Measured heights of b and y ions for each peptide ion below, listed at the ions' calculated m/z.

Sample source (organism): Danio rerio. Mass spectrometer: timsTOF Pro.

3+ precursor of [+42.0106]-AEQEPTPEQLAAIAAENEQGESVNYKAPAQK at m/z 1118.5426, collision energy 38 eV
243.10 31 b2
371.16 35 b3
443.26 21 y4
500.20 100 b4
597.25 39 b5
646.34 35 y12++
698.30 27 b6
931.95 28 y17++
967.47 14 y18++
1024.01 27 y19++
1052.45 18 b9
1059.53 6 y20++
1095.05 7 y21++
1151.59 36 y22++
1328.66 14 y25++
1427.71 6 y27++
1492.24 12 y28++

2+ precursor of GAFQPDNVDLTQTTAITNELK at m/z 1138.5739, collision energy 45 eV
276.13 39 b3
389.24 17 y3
404.19 32 b4
501.25 20 b5
503.28 43 y4
604.33 100 y5
616.27 10 b6
717.41 40 y6
730.32 20 b7
788.45 9 y7
829.38 43 b8
889.50 9 y8
944.41 25 b9
990.55 8 y9
1057.49 17 b10
1118.61 8 y10
1158.54 34 b11
1219.65 31 y11
1286.60 20 b12

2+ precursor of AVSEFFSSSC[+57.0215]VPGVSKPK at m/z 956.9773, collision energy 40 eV
244.17 58 y2
372.26 74 y3
459.29 43 y4
534.26 72 b5
558.36 14 y5
615.38 15 y6
681.32 14 b6
712.44 100 y7
768.36 75 b7
811.50 63 y8
855.39 72 b8
942.42 17 b9
1058.57 58 y10
1102.45 18 b10
1145.60 31 y11
1201.52 57 b11
1232.63 14 y12

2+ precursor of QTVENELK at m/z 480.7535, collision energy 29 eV
230.11 14 b2
260.20 6 y2
389.24 35 y3
458.22 5 b4
503.28 100 y4
572.27 4 b5
632.32 50 y5
701.31 23 b6
731.39 86 y6
832.44 23 y7

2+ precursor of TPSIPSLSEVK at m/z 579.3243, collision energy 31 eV
199.11 53 b2
246.18 28 y2
286.14 100 b3
375.22 25 y3
399.22 34 b4
462.26 51 y4
496.28 47 b5
575.34 28 y5
662.37 21 y6
759.42 31 y7
783.42 26 b8
872.51 6 y8
912.47 12 b9
959.54 39 y9
1011.54 7 b10